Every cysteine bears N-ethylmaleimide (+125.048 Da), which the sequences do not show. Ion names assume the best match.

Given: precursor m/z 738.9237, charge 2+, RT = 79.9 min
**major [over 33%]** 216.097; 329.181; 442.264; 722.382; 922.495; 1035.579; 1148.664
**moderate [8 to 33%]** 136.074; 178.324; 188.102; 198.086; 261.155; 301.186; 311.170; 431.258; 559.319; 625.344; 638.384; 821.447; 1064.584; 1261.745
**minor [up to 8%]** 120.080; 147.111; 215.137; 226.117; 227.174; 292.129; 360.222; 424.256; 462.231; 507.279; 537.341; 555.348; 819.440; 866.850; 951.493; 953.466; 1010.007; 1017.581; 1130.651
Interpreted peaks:
  136.074 immonium Y
  147.111 y1+
  188.102 a2+
  198.086 b2-H2O+
  215.137 internal TL
  216.097 b2+
  227.174 internal LL
  261.155 y2+
  292.129 internal YQ
  301.186 a3+
  311.170 b3-H2O+
  329.181 b3+
  360.222 y3+
  424.256 b4-H2O+
  431.258 y4+
  442.264 b4+
  462.231 internal VYQA
  537.341 b5-H2O+
  555.348 b5+
  559.319 y5+
  638.384 b6-H2O+
  722.382 y6+
  821.447 y7+
  922.495 y8+
  1035.579 y9+
  1130.651 y10-H2O+
  1148.664 y10+
  1261.745 y11+
ID: NTLLLTVYQAVNK
Probability correct: 99%
Molecular formula: C67H113N17O20; Calculated mass: 1475.8348 Da; Precursor mass error: -1.3 ppm; Share of listed intensity explained: 89%; Backbone bonds with an ion: 11 of 12; Source protein: BY PROTMAP: gi|472581761|gb|EMS19476.1| anucleate primary sterigmata protein b [Rhodosporidium toruloides NP11] gi|647402497|emb|CDR48730.1| RHTO0S20e00122g1_1 [Rhodosporidium toruloides] (FGENESH: predicted gene_15.2, A0A0K3CQX1); Residues: 923-935; Species: Rhodotorula toruloides; Neutral mass: 1475.833 Da; Order not shown by the fragments: N1-T2

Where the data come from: Species listed for the study: Yarrowia lipolytica and Rhodotorula toruloides. Experimental condition: strain: IFO0880; material: cells; method: label-free data-dependent acquisition, Orbitrap Fusion Lumos. Digest: trypsin. MS/MS fragmentation: HCD.